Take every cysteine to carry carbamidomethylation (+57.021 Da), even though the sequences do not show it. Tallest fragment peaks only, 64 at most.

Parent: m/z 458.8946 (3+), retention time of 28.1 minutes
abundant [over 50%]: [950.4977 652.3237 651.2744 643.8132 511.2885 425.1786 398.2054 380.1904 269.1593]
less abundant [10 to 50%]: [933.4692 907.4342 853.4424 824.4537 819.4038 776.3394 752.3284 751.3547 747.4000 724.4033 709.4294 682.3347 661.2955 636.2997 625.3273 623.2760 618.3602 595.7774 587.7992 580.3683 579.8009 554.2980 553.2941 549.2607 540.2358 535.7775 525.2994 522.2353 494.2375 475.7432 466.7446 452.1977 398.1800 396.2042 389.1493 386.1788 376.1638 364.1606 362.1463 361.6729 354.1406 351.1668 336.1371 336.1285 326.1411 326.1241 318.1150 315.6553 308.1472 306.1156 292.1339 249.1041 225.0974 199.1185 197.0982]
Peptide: AESHPEVNIEHL - 99%
PTMs: none; Molecular formula: C59H91N17O21; Precursor mass error: +3.2 ppm; Intensity explained: 58%; Bonds covered: 9 of 11; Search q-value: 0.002; Observed mass: 1373.662 Da; Specificity: one end was not made by the enzyme
Ions assigned: y8 950.4977; y3 398.2054; y2 269.1593; y4 511.2885; b4 425.1786; y11++ 652.3237; y11-NH3++ 643.8132; b6 651.2744; y3-H2O 380.1904; internal-SH 225.0974; y10++ 587.7992; y5 625.3273; y8-NH3 933.4692; a5 494.2375; y7 853.4424; y8++ 475.7432; internal-ESH-H2O 336.1285; a6 623.2760; internal-ESH 354.1406; b6++ 326.1411; b5 522.2353; y9-NH3++ 535.7775; y6 724.4033; internal-HPE 364.1606; y8-H2O++ 466.7446

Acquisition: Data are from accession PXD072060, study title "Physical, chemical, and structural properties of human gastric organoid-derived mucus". The study's record names Homo sapiens and Sus scrofa domesticus. Peptides were produced with trypsin as the protease. MS/MS acquired on Bruker Daltonics timsTOF series.